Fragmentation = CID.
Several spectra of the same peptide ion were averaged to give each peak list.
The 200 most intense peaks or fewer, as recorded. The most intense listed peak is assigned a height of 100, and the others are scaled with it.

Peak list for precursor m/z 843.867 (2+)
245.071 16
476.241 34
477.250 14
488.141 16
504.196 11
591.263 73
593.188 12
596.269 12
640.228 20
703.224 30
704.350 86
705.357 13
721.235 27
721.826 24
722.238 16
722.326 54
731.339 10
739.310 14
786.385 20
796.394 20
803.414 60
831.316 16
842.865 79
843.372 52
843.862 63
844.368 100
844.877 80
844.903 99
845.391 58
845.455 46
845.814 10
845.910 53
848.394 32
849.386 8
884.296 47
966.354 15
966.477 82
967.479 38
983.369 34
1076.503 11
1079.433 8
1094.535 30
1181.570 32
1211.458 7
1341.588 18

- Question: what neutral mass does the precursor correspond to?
  The m/z less the proton mass (1.00728), all multiplied by 2, is 1685.719 Da.

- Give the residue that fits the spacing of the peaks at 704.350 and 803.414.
  The difference is 99.064, which corresponds to valine (V), residue mass 99.068.

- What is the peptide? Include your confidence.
  DETC[Carbamidomethyl]SQYVIDTNNK (very strong)

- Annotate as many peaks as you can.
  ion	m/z
y4	476.241
y5	591.263
y6	704.350
y7	803.414
y8	966.477
y9	1094.535
y10	1181.570
y11	1341.588
y12^2+	721.826
b2	245.071
b5	593.188
b6	721.235
b7	884.296
b8	983.369
b10	1211.458
y7-17	786.385
y9-18	1076.503
b4-18	488.141
b6-18	703.224
b8-17	966.354
b9-17	1079.433
precursor^2+	843.862
y4 isotope	477.250
y6 isotope	705.357
b6 isotope	722.238
precursor^2+ isotope	844.368
precursor^2+ 2nd isotope	844.877
precursor^2+ 3rd isotope	845.391
y8 isotope	967.479

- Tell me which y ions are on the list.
  y4, y5, y6, y7, y8, y9, y10, y11 and y12.

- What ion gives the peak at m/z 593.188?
  The ion observed at m/z 593.188 is b5. It represents the first 5 residues (DETCS), charge 1+.

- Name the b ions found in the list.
  b2, b5, b6, b7, b8 and b10.